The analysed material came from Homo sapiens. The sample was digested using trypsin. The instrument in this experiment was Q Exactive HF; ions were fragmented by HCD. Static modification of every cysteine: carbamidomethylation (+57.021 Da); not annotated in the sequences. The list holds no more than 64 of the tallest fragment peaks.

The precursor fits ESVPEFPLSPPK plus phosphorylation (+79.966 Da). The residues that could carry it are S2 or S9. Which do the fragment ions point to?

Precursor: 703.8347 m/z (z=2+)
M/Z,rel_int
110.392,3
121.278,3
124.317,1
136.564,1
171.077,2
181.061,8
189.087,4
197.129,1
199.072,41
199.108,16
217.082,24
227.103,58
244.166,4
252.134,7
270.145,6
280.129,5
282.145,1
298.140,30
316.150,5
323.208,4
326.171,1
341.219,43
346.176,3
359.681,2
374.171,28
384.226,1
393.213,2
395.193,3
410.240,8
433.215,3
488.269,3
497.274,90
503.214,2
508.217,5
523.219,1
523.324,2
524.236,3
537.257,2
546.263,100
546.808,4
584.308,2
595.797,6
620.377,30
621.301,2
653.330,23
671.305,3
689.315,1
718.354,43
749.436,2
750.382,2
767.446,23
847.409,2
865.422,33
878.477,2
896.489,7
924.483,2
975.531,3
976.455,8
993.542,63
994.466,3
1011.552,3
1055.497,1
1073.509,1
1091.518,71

With the modification at S9, the peptide reads ESVPEFPLS[Phospho]PPK. Ion(s) y9²⁺ at 546.263, y6 at 718.354 and y9 at 1091.518: match for S9, no match for S2.

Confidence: 99%
Fragment ions: [(189.087, "a2"), (197.129, "internal-VP"), (199.072, "b2-H2O"), (199.108, "internal-PE-CO"), (217.082, "b2"), (227.103, "internal-PE"), (244.166, "y2"), (298.140, "b3-H2O"), (316.150, "b3"), (323.208, "y3-H2O"), (326.171, "internal-VPE"), (341.219, "y3"), (359.681, "y6²⁺"), (374.171, "internal-PEF"), (384.226, "y7-H3PO4²⁺"), (395.193, "b4-H2O"), (410.240, "y4-H3PO4"), (433.215, "y7²⁺"), (497.274, "y9-H3PO4²⁺"), (508.217, "y4"), (523.324, "y5-H3PO4"), (524.236, "b5-H2O"), (537.257, "y9-H2O²⁺"), (546.263, "y9²⁺"), (546.808, "y10-H3PO4²⁺"), (584.308, "internal-PEFPL"), (595.797, "y10²⁺"), (620.377, "y6-H3PO4"), (621.301, "y5"), (671.305, "b6-H2O"), (689.315, "b6"), (718.354, "y6"), (767.446, "y7-H3PO4"), (847.409, "y7-H2O"), (865.422, "y7"), (896.489, "y8-H3PO4"), (976.455, "y8-H2O"), (993.542, "y9-H3PO4"), (994.466, "y8"), (1073.509, "y9-H2O"), (1091.518, "y9")]